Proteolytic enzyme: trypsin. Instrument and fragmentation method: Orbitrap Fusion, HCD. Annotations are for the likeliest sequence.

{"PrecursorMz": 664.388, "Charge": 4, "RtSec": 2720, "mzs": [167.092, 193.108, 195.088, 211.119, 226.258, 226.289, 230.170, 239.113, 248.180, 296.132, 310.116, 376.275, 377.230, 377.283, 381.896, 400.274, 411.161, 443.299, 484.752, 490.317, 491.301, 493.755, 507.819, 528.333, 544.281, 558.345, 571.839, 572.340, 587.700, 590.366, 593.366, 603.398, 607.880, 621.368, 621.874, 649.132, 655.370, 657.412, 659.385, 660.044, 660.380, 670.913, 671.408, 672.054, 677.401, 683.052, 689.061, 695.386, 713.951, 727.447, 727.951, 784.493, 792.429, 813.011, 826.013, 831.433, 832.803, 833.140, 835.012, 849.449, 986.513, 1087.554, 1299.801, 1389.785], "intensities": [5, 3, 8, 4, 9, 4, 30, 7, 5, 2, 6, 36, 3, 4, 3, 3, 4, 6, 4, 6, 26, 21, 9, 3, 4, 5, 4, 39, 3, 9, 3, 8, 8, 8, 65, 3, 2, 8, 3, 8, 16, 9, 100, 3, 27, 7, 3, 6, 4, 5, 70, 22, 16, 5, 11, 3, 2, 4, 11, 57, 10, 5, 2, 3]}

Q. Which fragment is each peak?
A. y(1) (376.275); y(2) (491.301); y(3) (590.366); y(4) (677.401); y(5) (792.429); y(6) (849.449); y(7) (986.513); y(7)²⁺ (493.755); y(8) (1087.554); y(8)²⁺ (544.281); b(2) (400.274); b(3) (528.333); b(4)²⁺ (443.299); b(5)²⁺ (507.819); b(6)²⁺ (572.340); b(7)²⁺ (621.874); b(8)²⁺ (671.408); b(9)²⁺ (727.951); b(10)²⁺ (784.493); b(11)²⁺ (835.012); b(14)³⁺ (660.044); b(15)³⁺ (689.061); y(4)-H2O (659.385); y(4)-NH3 (660.380); y(6)-H2O (831.433); y(7)-H2O²⁺ (484.752); b(11)-H2O²⁺ (826.013); int. HG-CO (167.092); int. HG (195.088); int. TH-CO (211.119); int. TH (239.113); int. THG (296.132); int. HGD (310.116); int. THGD (411.161); tag ion (230.170)

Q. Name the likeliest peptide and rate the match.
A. [TMT6plex]-GLQK[TMT6plex]EEVVLLTHGDSVDK[TMT6plex], 99%

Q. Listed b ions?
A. b2, b3, b4, b5, b6, b7, b8, b9, b10, b11, b14 and b15.

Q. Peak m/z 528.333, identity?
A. The ion at m/z 528.333 is b(3), corresponding to the first 3 residues (GLQ), charge 1+.

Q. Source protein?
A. GMP synthase [glutamine-hydrolyzing] (GMPS, P49915), residues 142 to 159.